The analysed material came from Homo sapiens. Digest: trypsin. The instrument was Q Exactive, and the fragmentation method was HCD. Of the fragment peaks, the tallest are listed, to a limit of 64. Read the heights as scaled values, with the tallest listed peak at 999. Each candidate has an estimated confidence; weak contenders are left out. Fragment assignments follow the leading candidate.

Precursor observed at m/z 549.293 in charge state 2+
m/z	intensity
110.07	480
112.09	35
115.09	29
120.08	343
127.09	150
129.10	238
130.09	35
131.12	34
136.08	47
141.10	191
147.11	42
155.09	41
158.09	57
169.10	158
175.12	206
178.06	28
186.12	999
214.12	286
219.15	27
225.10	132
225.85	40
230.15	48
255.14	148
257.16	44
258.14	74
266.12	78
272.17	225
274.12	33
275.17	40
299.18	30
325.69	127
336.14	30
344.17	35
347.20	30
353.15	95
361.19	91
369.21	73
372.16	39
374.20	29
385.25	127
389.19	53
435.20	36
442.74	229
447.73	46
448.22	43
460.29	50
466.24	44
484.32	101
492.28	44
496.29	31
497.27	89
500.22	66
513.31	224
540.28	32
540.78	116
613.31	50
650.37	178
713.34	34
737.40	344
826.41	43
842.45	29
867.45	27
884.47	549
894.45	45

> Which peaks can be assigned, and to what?
175.12 is y1 +R, 272.17 is y2 +P, 385.25 is y3 +L, 513.31 is y4 +Q, 257.16 is y4++, 650.37 is y5 +H, 325.69 is y5++, 737.40 is y6 +S, 369.21 is y6++, 884.47 is y7 +F, 442.74 is y7++, 492.28 is y8++ +V, 214.12 is b2 +NV, 361.19 is b3 +F, 448.22 is b4 +S, 713.34 is b6 +HQ, 826.41 is b7 +L, 158.09 is y1-NH3, 255.14 is y2-NH3, 496.29 is y4-NH3, 867.45 is y7-NH3, 186.12 is a2, 540.78 is precursor-NH3++, 225.10 is int. SH, 266.12 is int. HQ, 353.15 is int. SHQ, 372.16 is int. FSH, 466.24 is int. SHQL, 500.22 is int. FSHQ, 110.07 is imm H, 112.09 is imm R-NH3, 120.08 is imm F

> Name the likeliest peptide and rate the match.
NVFSHQLPR
ID confidence: confident